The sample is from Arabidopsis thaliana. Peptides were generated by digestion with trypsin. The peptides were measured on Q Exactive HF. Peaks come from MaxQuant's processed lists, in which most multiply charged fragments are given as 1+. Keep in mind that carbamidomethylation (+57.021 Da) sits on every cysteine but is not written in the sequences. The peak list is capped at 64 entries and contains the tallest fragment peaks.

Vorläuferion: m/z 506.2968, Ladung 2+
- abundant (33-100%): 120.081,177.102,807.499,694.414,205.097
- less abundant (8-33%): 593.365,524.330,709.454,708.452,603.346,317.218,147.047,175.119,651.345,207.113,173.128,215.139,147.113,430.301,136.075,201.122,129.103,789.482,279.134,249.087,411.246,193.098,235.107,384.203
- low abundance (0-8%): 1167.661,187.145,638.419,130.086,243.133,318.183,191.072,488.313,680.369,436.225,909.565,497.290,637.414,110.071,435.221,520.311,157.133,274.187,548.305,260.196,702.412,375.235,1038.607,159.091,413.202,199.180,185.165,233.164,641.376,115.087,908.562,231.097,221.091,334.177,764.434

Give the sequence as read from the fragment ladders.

The precursor ion at m/z 506.2968 carries charge 2+, so its neutral mass is 1010.579 Da.

The y ladder begins at 19.018 (water plus a proton) and is read from the C-terminus:
y1 147.113: +128.095 = K
y2 260.196: +113.083 = L/I
y3 317.218: +57.022 = G
y4 430.301: +113.083 = L/I
y5 593.365: +163.064 = Y
y6 694.414: +101.049 = T
y7 807.499: +113.085 = L/I
Interval from the last y ion to the full peptide (MH+): 204.09 = tentatively F + G, order unknown

b ions, from the N-terminus, starting at a proton (1.007):
b2 205.097: +204.090 = tentatively F + G, order unknown
b3 318.183: +113.086 = L/I

That gives <gap 204.090>LTYLGLK; these steps do not settle the rest. L is written for L/I.

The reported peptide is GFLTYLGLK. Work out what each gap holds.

Gap 204.090 -> GF (204.090)
Total: 1010.580 Da calculated, 1010.579 Da from the precursor.

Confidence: very strong, 99%
Peaks accounted for:
mz,ion
120.081,imm(F)
129.103,y(1)-H2O
130.086,y(1)-NH3
136.075,imm(Y)
147.113,y(1)
177.102,a(2)
187.145,internal LT-CO
205.097,b(2)
215.139,internal LT
260.196,y(2)
317.218,y(3)
318.183,b(3)
334.177,internal YLG
430.301,y(4)
435.221,internal TYLG
497.290,prec-H2O(2+)
593.365,y(5)
694.414,y(6)
789.482,y(7)-H2O
807.499,y(7)